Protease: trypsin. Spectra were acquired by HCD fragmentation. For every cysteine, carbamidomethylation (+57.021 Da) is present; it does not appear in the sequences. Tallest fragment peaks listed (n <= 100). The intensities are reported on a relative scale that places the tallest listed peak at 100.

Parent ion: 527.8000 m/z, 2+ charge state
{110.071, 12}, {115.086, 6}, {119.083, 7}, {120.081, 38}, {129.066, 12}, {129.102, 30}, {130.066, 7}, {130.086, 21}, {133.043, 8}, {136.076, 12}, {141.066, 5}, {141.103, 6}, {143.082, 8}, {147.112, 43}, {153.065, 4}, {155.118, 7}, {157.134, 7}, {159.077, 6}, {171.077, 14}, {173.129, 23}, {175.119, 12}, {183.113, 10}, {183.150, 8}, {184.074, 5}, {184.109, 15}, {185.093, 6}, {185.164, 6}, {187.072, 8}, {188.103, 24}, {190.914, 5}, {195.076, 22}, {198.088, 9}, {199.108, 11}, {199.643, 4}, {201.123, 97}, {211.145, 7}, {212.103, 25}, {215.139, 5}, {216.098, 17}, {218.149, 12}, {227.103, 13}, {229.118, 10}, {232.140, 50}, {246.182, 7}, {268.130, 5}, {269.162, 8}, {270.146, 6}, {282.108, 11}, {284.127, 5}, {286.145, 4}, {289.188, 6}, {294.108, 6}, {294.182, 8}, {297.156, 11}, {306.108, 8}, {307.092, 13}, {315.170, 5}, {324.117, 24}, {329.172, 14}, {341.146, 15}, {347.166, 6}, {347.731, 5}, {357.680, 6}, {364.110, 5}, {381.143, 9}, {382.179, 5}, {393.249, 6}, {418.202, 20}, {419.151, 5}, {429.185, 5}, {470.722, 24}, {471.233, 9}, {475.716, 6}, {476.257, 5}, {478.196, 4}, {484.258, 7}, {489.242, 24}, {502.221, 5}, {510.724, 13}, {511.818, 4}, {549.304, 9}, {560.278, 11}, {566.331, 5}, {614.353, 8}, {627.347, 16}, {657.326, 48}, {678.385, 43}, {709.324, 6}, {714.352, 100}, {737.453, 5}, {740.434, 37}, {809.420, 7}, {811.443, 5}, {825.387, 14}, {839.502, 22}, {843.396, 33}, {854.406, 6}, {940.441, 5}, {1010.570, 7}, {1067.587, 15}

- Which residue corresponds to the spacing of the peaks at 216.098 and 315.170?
  A difference of 99.072 is observed; it matches valine (V), residue mass 99.068.

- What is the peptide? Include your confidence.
  NTVLSFFVK (prob. 0.99)

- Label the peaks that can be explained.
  [(147.112, "y1"), (120.081, "immonium F"), (740.434, "y6"), (129.102, "y1-H2O"), (188.103, "a2"), (839.502, "y7"), (130.086, "y1-NH3"), (216.098, "b2"), (627.347, "y5"), (297.156, "b3-H2O"), (198.088, "b2-H2O"), (246.182, "y2"), (809.420, "b7"), (393.249, "y3"), (315.170, "b3")]

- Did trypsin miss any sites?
  The peptide contains none.

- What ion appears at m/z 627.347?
  m/z 627.347 = y5; the last 5 residues (SFFVK), charge 1+.

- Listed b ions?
  b2, b3 and b7.